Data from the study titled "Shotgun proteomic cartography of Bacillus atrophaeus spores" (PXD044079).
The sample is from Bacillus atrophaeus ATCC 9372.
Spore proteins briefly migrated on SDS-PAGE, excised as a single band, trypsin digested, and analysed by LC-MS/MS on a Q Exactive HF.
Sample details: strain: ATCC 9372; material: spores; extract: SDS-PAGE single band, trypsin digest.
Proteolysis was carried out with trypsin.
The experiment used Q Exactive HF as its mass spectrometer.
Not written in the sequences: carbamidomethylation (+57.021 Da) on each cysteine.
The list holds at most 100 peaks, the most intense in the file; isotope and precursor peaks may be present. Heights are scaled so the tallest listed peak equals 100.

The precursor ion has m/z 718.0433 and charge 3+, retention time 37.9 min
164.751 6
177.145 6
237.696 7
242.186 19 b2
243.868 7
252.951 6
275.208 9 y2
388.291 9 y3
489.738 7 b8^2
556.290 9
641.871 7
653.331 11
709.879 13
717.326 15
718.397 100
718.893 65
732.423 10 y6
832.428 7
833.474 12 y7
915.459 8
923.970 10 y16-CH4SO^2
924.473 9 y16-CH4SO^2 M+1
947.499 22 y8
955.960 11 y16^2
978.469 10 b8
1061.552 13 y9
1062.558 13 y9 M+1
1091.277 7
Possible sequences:
  LKNINM[Oxidation]TM[Oxidation]INNTNTELKK - 0.90
Modifications: oxidation on M6 and oxidation on M8
Calculated monoisotopic mass: 2151.1028 Da
Backbone bonds with an ion: 8 of 17
Neutral mass: 2151.108 Da